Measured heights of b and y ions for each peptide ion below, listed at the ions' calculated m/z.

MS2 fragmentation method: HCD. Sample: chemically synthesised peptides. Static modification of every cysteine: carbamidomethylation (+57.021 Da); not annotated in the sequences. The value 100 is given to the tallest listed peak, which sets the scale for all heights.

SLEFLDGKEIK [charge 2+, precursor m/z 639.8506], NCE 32
BEGIN PEAKS
pic 147.11 / 21 y1
pic 201.12 / 100 b2
pic 260.20 / 26 y2
pic 287.68 / 1 y5²⁺
pic 330.17 / 56 b3
pic 345.20 / 1 y6²⁺
pic 389.24 / 8 y3
pic 401.74 / 4 y7²⁺
pic 475.27 / 15 y8²⁺
pic 477.23 / 14 b4
pic 510.26 / 1 b9²⁺
pic 517.33 / 4 y4
pic 539.79 / 24 y9²⁺
pic 574.36 / 39 y5
pic 590.32 / 3 b5
pic 596.33 / 8 y10²⁺
pic 689.38 / 56 y6
pic 705.35 / 2 b6
pic 762.37 / 1 b7
pic 802.47 / 53 y7
pic 890.46 / 2 b8
pic 949.54 / 66 y8
pic 1019.50 / 14 b9
pic 1078.58 / 56 y9
pic 1132.59 / 6 b10
pic 1191.66 / 1 y10
END PEAKS

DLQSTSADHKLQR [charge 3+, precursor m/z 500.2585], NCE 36
BEGIN PEAKS
pic 175.12 / 60 y1
pic 229.12 / 51 b2
pic 272.68 / 13 y4²⁺
pic 303.18 / 29 y2
pic 341.21 / 100 y5²⁺
pic 357.18 / 11 b3
pic 398.72 / 15 y6²⁺
pic 416.26 / 82 y3
pic 434.24 / 28 y7²⁺
pic 477.76 / 63 y8²⁺
pic 528.28 / 23 y9²⁺
pic 544.36 / 72 y4
pic 571.80 / 69 y10²⁺
pic 635.83 / 12 y11²⁺
pic 681.42 / 81 y5
pic 796.44 / 43 y6
pic 867.48 / 28 y7
pic 954.51 / 41 y8
pic 1055.56 / 16 y9
END PEAKS

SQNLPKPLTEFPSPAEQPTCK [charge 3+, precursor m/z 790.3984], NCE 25
BEGIN PEAKS
pic 147.11 / 7 y1
pic 216.10 / 25 b2
pic 330.14 / 19 b3
pic 408.19 / 3 y3
pic 443.22 / 23 b4
pic 465.72 / 64 y8²⁺
pic 505.24 / 22 y4
pic 509.24 / 8 y9²⁺
pic 554.80 / 17 b10²⁺
pic 557.76 / 100 y10²⁺
pic 628.34 / 8 b11²⁺
pic 631.30 / 22 y11²⁺
pic 633.30 / 7 y5
pic 676.86 / 5 b12²⁺
pic 720.38 / 4 b13²⁺
pic 762.35 / 11 y6
pic 833.38 / 7 y7
pic 930.43 / 52 y8
pic 963.99 / 17 y17²⁺
pic 979.56 / 5 b9
pic 1017.47 / 23 y9
pic 1077.55 / 7 y19²⁺
pic 1108.60 / 37 b10
pic 1114.52 / 69 y10
pic 1255.67 / 44 b11
pic 1439.75 / 6 b13
END PEAKS

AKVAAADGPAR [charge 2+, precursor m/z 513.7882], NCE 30
BEGIN PEAKS
pic 175.12 / 11 y1
pic 200.14 / 52 b2
pic 299.21 / 32 b3
pic 370.24 / 7 b4
pic 400.23 / 41 y4
pic 478.27 / 10 y10²⁺
pic 515.26 / 8 y5
pic 586.29 / 22 y6
pic 657.33 / 35 y7
pic 728.37 / 100 y8
pic 827.44 / 99 y9
END PEAKS

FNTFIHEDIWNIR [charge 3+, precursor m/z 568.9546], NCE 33
BEGIN PEAKS
pic 175.12 / 18 y1
pic 262.12 / 29 b2
pic 288.20 / 7 y2
pic 294.67 / 2 y4²⁺
pic 351.21 / 1 y5²⁺
pic 363.17 / 15 b3
pic 402.25 / 29 y3
pic 510.23 / 1 b4
pic 541.77 / 100 y8²⁺
pic 588.33 / 47 y4
pic 598.31 / 26 y9²⁺
pic 623.32 / 1 b5
pic 671.85 / 14 y10²⁺
pic 701.41 / 26 y5
pic 722.37 / 36 y11²⁺
pic 760.38 / 1 b6
pic 779.39 / 24 y12²⁺
pic 816.44 / 34 y6
pic 889.42 / 1 b7
pic 945.48 / 48 y7
pic 1004.45 / 2 b8
pic 1082.54 / 44 y8
pic 1117.53 / 1 b9
pic 1195.62 / 10 y9
pic 1342.69 / 2 y10
END PEAKS